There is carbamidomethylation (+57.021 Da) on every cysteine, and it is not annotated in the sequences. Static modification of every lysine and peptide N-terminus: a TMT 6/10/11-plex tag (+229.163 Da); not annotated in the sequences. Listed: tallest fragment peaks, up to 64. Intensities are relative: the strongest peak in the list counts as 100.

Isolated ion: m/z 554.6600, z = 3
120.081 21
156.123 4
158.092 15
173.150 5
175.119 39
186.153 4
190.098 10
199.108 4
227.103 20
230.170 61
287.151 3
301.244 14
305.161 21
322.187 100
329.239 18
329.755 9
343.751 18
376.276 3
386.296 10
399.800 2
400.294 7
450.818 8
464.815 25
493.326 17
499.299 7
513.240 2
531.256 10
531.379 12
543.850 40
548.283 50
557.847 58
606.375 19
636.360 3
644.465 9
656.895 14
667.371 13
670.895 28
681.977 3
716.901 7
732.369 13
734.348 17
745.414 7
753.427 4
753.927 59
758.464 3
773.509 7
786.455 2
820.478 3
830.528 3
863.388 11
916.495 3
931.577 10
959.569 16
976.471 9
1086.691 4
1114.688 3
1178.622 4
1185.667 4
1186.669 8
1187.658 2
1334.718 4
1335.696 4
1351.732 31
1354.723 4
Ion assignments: 175.119 is y1 +R | 322.187 is y2 +F | 548.283 is y4 +PE | 734.348 is y6 +GE | 863.388 is y7 +E | 976.471 is y8 +I | 667.371 is y9++ +K | 329.239 is b1 +V | 343.751 is b2++ +K | 400.294 is b3++ +I | 464.815 is b4++ +E | 493.326 is b5++ +G | 1114.688 is b6 +E | 557.847 is b6++ | 606.375 is b7++ +P | 670.895 is b8++ +E | 158.092 is y1-NH3 | 305.161 is y2-NH3 | 531.256 is y4-NH3 | 301.244 is a1 | 1086.691 is a6 | 199.108 is int. EP-CO | 227.103 is int. EP | 120.081 is F immonium | 230.170 is cleaved tag
Peptide: VKIEGEPEFR
Conf.: 99%
Other candidates: none
Elemental formula: C70[13C]8H126N16[15N]2O21
Theoretical neutral mass: 1660.9554 Da
Bonds covered: 9 of 9
Source protein: Periostin (POSTN, Q15063)
Taxon: Homo sapiens
Precursor neutral mass: 1660.958 Da
Looks chimeric with: VGSSGDIALHINPR (3+), giving 499.299 is y4 | 636.360 is y5 | 732.369 is b6 | 820.478 is y7 | 916.495 is b8

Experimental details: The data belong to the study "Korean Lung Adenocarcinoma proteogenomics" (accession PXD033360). The biological source of the sample is Homo sapiens. Sample conditions: material: lung tissue; clinical group: never-smoker lung adenocarcinoma without EGFR or ALK alteration; extract: tryptic peptides, high-pH reversed-phase fraction, global proteome; fraction: 19. Digested with trypsin. Recorded with HCD fragmentation (instrument: Q Exactive).